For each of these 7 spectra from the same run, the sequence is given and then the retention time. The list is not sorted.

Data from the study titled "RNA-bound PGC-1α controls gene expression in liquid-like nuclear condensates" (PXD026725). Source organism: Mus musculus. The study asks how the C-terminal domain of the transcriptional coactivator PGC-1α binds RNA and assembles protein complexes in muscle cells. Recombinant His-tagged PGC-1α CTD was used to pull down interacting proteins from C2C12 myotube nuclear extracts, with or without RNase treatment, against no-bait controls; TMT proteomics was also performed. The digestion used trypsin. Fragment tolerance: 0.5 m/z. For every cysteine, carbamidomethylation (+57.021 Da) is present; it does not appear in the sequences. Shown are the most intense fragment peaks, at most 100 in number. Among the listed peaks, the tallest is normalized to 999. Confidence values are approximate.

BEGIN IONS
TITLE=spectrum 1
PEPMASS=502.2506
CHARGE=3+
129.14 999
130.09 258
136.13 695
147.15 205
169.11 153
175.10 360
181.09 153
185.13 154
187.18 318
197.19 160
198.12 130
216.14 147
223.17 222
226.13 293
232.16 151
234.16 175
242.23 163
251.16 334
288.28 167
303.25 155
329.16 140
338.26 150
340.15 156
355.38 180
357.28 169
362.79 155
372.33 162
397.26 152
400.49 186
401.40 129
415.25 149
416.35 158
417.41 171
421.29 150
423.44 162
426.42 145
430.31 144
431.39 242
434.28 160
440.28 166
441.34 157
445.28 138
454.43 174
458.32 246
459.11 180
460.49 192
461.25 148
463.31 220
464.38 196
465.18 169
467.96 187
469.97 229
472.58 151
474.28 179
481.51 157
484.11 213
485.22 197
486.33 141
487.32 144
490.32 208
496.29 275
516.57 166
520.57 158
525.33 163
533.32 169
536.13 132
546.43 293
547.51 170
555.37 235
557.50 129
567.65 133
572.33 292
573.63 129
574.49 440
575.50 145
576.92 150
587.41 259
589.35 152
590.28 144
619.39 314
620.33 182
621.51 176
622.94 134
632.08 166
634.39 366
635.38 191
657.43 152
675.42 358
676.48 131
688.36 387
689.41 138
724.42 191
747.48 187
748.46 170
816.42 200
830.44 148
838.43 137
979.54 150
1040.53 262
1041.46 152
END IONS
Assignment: LHTLDSYEDKQR
Probability correct: 99%
Next best: none found
Peak labels: 175.10: y_1; 303.25: y_2; 431.39: y_3; 546.43: y_4; 675.42: y_5; 838.43: y_6; 463.31: y_7²⁺; 1040.53: y_8; 251.16: b_2; 830.44: b_7; 223.17: a_2; 136.13: imm. Y; 676.48: y_5+i; 1041.46: y_8+i
tR = 24.8 min

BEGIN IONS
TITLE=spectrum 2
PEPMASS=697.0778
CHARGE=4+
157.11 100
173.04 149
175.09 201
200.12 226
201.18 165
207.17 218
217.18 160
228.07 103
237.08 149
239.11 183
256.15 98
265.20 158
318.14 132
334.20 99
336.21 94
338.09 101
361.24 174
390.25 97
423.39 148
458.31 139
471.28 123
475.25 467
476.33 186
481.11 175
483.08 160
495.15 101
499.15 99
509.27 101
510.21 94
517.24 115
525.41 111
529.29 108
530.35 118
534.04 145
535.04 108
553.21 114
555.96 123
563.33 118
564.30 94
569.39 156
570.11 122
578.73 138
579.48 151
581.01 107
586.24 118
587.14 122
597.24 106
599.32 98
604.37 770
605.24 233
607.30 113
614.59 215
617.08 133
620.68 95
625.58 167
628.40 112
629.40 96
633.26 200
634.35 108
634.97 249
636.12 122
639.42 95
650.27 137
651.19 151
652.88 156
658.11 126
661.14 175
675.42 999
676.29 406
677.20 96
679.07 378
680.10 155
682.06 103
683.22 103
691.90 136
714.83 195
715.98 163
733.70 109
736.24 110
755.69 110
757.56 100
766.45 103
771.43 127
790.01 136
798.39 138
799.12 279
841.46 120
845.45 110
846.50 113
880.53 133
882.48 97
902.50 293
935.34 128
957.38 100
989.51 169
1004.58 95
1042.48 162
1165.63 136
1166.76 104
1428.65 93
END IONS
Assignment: FSTYAPDKDENKLSEASGGLAENGER
Probability correct: 99%
Next best: none found
Peak labels: 175.09: y_1; 361.24: y_3; 475.25: y_4; 604.37: y_5; 675.42: y_6; 845.45: y_8; 423.39: y_8²⁺; 902.50: y_9; 989.51: y_10; 336.21: b_3; 634.97: b_11²⁺; 755.69: b_13²⁺; 799.12: b_14²⁺; 157.11: y_1-H2O; 217.18: b_2-H2O; 207.17: a_2; 471.28: a_4; 882.48: a_8; 771.43: y_7-NH3 or b_22³⁺; 476.33: y_4+i; 605.24: y_5+i; 676.29: y_6+i
tR = 38.4 min

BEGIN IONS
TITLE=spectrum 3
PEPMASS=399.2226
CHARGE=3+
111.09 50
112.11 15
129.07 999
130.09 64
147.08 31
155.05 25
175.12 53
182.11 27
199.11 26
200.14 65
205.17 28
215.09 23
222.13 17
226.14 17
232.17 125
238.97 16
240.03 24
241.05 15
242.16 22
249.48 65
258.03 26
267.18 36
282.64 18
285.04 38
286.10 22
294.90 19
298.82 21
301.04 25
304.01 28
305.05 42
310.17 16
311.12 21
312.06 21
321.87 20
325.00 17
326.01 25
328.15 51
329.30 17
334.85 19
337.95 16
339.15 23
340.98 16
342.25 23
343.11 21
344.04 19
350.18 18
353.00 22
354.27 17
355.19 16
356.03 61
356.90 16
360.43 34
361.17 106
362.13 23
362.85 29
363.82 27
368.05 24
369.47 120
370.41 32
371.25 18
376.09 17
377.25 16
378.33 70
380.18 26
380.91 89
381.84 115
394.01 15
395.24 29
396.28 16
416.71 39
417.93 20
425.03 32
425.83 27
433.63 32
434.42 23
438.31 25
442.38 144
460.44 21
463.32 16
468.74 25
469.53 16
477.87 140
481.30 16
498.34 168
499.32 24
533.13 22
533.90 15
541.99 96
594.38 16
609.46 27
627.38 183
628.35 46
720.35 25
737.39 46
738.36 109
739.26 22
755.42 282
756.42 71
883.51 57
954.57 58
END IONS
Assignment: LKAKQEHEGR
Probability correct: 99%
Next best: none found
Peak labels: 175.12: y_1; 232.17: y_2; 361.17: y_3; 498.34: y_4; 627.38: y_5; 755.42: y_6; 378.33: y_6²⁺; 883.51: y_7; 442.38: y_7²⁺; 954.57: y_8; 477.87: y_8²⁺; 541.99: y_9²⁺; 242.16: b_2; 738.36: y_6-NH3; 369.47: y_6-H2O²⁺; 362.13: y_3+i; 499.32: y_4+i; 628.35: y_5+i; 739.26: y_6-NH3+i; 756.42: y_6+i
tR = 0.1 min

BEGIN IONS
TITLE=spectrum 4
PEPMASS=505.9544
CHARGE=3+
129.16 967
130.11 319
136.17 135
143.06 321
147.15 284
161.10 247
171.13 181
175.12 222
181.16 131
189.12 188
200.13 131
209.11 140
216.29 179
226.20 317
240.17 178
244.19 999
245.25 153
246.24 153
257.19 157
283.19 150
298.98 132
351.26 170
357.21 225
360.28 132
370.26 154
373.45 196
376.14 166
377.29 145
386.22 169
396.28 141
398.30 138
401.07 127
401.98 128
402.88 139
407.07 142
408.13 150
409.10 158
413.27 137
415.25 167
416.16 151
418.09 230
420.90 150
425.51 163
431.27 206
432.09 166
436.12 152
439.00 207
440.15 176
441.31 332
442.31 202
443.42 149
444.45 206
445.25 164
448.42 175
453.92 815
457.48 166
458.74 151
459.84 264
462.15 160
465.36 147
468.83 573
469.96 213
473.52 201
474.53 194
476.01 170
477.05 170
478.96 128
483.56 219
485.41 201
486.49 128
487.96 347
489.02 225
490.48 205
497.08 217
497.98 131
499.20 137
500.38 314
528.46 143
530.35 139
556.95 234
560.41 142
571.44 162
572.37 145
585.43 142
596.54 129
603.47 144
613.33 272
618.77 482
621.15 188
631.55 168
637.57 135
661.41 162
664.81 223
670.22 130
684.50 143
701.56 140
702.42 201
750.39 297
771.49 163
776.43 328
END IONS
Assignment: STSKNLNSAQKLPK
Probability correct: 99%
Next best: none found
Peak labels: 147.15: y_1; 244.19: y_2; 357.21: y_3; 485.41: y_4; 684.50: y_6; 771.49: y_7; 556.95: y_10²⁺; 621.15: y_11²⁺; 189.12: b_2; 373.45: b_7²⁺; 129.16: y_1-H2O; 226.20: y_2-H2O; 161.10: a_2; 386.22: y_7²⁺ or b_4-H2O; 613.33: y_5 or b_6-H2O
tR = 20.4 min

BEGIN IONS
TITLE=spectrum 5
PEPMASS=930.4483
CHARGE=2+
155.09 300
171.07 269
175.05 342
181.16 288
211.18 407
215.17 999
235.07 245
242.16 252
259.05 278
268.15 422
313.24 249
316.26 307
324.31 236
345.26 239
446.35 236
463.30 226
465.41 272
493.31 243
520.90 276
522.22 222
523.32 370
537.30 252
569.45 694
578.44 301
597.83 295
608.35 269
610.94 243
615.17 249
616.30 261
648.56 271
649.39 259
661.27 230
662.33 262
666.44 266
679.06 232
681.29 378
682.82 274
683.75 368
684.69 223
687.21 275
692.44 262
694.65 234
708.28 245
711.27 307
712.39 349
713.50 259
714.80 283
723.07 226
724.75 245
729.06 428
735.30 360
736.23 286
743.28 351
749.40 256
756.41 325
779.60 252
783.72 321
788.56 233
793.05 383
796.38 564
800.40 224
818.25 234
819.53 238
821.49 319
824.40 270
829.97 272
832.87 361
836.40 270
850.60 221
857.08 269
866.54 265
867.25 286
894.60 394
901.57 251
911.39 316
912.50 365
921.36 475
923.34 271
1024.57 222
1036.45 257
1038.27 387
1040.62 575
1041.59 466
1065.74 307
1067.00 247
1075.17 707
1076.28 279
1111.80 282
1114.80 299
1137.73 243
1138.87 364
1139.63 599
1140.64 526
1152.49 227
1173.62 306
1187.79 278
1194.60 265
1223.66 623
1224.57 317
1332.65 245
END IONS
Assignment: LDSDQQHSLQAHPSTPV
Probability correct: 99%
Next best: none found
Peak labels: 215.17: y_2; 708.28: y_7; 836.40: y_8; 1036.45: y_10; 1173.62: y_11; 687.21: b_6; 824.40: b_7; 911.39: b_8; 1024.57: b_9; 1152.49: b_10; 1223.66: b_11; 211.18: b_2-H2O; 316.26: y_3 or b_3; 921.36: precursor-H2O²⁺; 1224.57: b_11+i
tR = 32.7 min

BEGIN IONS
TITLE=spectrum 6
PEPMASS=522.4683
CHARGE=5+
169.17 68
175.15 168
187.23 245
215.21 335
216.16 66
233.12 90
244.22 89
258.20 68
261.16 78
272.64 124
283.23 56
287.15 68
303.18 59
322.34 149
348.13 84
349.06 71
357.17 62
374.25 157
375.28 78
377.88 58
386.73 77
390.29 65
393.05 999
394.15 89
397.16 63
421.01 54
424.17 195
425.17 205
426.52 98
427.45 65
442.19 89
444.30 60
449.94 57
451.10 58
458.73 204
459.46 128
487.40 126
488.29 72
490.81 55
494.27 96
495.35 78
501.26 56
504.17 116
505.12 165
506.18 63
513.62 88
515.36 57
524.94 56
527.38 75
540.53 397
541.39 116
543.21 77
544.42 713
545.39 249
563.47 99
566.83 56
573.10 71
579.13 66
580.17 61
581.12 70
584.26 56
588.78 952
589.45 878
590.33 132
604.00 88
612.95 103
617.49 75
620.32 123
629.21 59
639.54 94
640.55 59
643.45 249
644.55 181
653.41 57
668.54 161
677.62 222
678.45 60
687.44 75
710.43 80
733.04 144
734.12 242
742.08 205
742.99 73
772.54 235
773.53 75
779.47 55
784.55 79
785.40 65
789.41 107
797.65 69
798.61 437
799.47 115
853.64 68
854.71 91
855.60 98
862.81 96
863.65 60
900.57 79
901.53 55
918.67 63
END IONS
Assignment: LEEGHSSAVAAHYNELQEVGLAKR
Probability correct: 99%
Next best: none found
Peak labels: 175.15: y_1; 303.18: y_2; 374.25: y_3; 487.40: y_4; 244.22: y_4²⁺; 544.42: y_5; 643.45: y_6; 322.34: y_6²⁺; 772.54: y_7; 900.57: y_8; 710.43: y_12²⁺; 653.41: b_6; 734.12: b_14²⁺; 798.61: b_15²⁺; 215.21: a_2; 789.41: b_15-H2O²⁺ or y_22³⁺; 545.39: y_5+i; 773.53: y_7+i; 901.53: y_8+i
tR = 42.0 min

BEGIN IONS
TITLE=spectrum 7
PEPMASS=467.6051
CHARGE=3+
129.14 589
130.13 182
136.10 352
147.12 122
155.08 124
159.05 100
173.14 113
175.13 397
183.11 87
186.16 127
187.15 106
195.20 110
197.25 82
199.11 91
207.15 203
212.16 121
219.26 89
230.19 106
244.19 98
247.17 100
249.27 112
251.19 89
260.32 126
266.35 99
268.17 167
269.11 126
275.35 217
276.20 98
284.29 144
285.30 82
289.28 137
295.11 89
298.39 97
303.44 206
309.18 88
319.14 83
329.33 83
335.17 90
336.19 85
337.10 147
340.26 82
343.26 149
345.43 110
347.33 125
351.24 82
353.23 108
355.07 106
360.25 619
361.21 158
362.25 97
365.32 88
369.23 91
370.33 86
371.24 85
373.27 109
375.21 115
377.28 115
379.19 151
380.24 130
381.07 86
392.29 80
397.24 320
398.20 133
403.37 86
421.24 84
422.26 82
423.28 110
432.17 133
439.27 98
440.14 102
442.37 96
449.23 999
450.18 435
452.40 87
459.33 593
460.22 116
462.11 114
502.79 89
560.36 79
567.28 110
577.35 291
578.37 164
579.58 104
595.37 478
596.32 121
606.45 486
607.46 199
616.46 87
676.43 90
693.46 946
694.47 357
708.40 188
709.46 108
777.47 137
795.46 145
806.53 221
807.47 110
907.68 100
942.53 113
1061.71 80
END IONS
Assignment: KGGPGPTLSFVGKR
Probability correct: 99%
Next best: none found
Peak labels: 175.13: y_1; 360.25: y_3; 459.33: y_4; 606.45: y_5; 693.46: y_6; 806.53: y_7; 502.79: y_9²⁺; 1061.71: y_10; 186.16: b_2; 340.26: b_4; 397.24: b_5; 199.11: b_5²⁺; 595.37: b_7; 298.39: b_7²⁺; 708.40: b_8; 795.46: b_9; 942.53: b_10; 343.26: y_3-NH3; 676.43: y_6-NH3; 379.19: b_5-H2O; 577.35: b_7-H2O; 777.47: b_9-H2O; 361.21: y_3+i; 460.22: y_4+i; 596.32: b_7+i; 607.46: y_5+i; 694.47: y_6+i; 709.46: b_8+i; 807.47: y_7+i
tR = 37.3 min